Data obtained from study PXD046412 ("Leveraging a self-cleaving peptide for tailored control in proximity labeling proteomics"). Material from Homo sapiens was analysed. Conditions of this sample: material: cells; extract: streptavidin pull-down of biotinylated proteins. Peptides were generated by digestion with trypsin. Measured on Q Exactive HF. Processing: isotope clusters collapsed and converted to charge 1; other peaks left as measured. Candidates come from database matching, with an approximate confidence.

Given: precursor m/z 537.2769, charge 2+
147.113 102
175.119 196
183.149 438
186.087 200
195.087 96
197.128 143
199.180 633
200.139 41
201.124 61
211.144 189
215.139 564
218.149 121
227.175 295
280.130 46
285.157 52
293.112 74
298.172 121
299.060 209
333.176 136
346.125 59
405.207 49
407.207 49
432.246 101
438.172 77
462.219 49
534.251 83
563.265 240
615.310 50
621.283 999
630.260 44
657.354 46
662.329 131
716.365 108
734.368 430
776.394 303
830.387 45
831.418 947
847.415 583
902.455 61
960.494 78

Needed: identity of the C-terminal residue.
Arginine, written R.

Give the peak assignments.
175.119: y1+ +R
405.207: y3+ +TE
534.251: y4+ +E
621.283: y5+ +S
734.368: y6+ +L
831.418: y7+ +P
716.365: y6-H2O+
407.207: y7-H2O++
215.139: a2+
183.149: int IP-CO
201.124: int LS
211.144: int IP

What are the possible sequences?
1. EIPLSETER (prob. 0.99)

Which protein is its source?
Golgin subfamily B member 1 (GOLGB1, Q14789), residues 1026 to 1034.